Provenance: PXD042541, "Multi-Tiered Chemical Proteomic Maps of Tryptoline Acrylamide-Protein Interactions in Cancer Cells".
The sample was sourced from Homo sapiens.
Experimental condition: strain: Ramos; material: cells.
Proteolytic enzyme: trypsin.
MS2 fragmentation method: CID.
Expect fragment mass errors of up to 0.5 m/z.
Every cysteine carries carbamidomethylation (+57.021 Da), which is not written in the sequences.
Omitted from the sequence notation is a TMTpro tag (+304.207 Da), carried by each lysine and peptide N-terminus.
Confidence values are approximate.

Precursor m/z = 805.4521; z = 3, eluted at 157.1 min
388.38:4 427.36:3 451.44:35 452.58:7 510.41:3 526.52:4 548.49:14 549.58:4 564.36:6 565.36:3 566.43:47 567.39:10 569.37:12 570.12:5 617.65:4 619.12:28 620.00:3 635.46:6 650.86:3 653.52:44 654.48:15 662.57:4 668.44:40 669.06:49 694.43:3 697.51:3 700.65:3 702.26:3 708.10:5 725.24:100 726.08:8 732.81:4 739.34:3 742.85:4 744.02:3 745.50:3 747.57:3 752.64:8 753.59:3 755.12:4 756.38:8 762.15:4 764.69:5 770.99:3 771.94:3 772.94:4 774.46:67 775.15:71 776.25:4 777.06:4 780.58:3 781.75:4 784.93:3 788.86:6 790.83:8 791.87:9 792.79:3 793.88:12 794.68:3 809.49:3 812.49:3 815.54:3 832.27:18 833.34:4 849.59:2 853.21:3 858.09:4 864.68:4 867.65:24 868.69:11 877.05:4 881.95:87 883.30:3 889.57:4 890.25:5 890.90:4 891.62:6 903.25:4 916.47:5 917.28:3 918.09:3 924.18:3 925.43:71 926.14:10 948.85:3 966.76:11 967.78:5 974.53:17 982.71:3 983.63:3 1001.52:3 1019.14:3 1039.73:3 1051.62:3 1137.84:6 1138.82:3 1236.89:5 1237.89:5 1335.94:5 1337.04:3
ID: SMESADLVVVLVDVSDK
Estimated probability: 0.99
Alternatives: none found
Mods: only the fixed ones | Chemical formula: C93[13C]14H182N20[15N]4O35S | Theoretical neutral mass: 2413.3271 Da | Share of listed intensity explained: 60% | Cleavages seen: 9 of 16 | From protein: GTPase Era, mitochondrial (ERAL1, O75616) | Protein positions: 193-209 | Precursor neutral mass: 2413.334 Da | Residues the ladder does not order: S1-V8
Assignments: y1 451.44, y2 566.43, y3 653.52, y4 752.64, y5 867.65, y6 966.76, b8^2+ 569.37, b9^2+ 619.12, b10^2+ 668.44, b11^2+ 725.24, b12^2+ 774.46, b13^2+ 832.27, y2-18 548.49, y5-18 849.59, b14^2+ or y14^2+ 881.95, b15^2+ or b6 925.43, y1 13C 452.58, y2-18 13C 549.58, y2 13C 567.39, y3 13C 654.48, y4 13C 753.59, y5 13C 868.69, y6 13C 967.78